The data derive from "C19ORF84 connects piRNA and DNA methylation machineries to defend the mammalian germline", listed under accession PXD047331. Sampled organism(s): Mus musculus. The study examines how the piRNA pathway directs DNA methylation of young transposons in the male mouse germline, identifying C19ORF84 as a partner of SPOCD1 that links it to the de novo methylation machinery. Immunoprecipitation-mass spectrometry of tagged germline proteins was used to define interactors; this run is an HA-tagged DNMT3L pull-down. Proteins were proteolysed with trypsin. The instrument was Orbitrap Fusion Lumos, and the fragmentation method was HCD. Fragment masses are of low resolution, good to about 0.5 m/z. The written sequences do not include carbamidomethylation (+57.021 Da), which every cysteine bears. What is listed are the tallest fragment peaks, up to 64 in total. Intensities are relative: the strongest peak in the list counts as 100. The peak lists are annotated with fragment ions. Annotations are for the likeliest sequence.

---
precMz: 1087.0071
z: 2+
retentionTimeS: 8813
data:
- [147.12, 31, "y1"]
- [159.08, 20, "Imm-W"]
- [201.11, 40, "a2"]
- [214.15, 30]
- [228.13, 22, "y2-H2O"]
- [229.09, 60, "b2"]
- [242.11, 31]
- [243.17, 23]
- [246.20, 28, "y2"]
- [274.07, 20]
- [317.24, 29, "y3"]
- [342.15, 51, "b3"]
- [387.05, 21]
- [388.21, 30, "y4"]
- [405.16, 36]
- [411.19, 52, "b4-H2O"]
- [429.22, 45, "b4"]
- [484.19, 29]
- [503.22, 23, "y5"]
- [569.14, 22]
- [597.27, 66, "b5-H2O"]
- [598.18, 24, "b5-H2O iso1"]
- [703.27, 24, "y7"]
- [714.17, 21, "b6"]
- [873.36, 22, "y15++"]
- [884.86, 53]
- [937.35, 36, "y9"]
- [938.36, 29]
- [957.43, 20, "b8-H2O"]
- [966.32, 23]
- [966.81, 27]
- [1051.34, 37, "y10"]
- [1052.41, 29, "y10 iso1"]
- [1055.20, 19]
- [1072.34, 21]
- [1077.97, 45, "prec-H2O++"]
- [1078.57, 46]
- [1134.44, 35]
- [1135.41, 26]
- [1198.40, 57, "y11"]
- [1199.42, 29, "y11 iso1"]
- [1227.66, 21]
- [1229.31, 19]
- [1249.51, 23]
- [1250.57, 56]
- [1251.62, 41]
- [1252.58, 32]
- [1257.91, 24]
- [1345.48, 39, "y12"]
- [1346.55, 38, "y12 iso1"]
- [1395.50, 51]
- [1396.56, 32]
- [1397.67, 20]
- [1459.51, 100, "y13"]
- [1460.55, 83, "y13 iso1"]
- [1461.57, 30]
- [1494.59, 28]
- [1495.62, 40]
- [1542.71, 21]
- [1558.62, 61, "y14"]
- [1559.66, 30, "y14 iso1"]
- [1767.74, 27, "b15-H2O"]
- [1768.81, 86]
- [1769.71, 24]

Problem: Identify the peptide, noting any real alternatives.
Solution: DILSWVNFM[Oxidation]NSM[Oxidation]AEDAAVK
Confidence: fairly high, 90%

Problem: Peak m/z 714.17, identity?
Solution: Ion b6 is the peak at m/z 714.17: the first 6 residues (DILSWV), charge 1+.

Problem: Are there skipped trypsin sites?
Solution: No.